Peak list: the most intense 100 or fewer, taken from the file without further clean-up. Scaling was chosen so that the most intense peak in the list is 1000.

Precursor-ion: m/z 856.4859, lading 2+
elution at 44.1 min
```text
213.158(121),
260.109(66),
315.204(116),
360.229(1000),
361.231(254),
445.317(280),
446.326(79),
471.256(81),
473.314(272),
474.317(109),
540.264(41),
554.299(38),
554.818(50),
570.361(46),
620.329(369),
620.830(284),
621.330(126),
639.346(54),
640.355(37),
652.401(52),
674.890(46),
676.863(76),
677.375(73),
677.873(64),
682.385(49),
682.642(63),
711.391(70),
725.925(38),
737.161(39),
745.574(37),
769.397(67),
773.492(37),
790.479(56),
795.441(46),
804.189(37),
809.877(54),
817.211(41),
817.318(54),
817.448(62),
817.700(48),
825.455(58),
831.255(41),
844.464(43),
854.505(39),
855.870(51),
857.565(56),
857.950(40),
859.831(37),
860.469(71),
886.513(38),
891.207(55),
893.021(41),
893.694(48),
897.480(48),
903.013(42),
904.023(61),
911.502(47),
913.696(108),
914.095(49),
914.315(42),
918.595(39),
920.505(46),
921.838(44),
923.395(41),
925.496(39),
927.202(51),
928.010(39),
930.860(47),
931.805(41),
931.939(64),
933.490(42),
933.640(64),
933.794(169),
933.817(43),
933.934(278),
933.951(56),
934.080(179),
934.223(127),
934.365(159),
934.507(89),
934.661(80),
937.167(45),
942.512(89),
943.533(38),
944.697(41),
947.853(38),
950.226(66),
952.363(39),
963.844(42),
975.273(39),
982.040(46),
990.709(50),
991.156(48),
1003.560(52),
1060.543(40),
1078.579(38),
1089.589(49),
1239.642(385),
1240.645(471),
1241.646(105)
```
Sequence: LVFIPAEFRPAPLQN, probability 0.99
Calculated monoisotopic mass: 1710.9457 Da; Matched intensity: 47%; Cleavages seen: 8 of 14; Order not fixed by the main ion series: L1-V2, A6-E7, P10-A11, P12-N15
Marked peaks: b2 (213.158) | b3 (360.229) | b3 M+1 (361.231) | a4 (445.317) | y4 (471.256) | b4 (473.314) | b4 M+1 (474.317) | b5 (570.361) | y11^2+ (620.329) | y11^2+ M+1 (620.830) | y11^2+ M+2 (621.330) | y6 (639.346) | y12^2+ (676.863) | y7 (795.441) | y8-NH3 (925.496) | y8 (942.512) | y11 (1239.642) | y11 M+1 (1240.645) | y11 M+2 (1241.646)

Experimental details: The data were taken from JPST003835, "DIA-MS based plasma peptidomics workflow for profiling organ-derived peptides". The sample was obtained from Mus musculus. Endogenous peptide extraction from mouse plasma (6 µL equivalent) and organs (400 µg equivalent); timsTOF HT LC-MS with DDA and DIA acquisition; some liver DDA runs compare precursor charge ranges 1-5 and 2-5. Recorded for this sample: material: plasma; extract: endogenous peptide extract. The peptides went into the measurement without being digested by a protease. Acquisition instrument: timsTOF HT.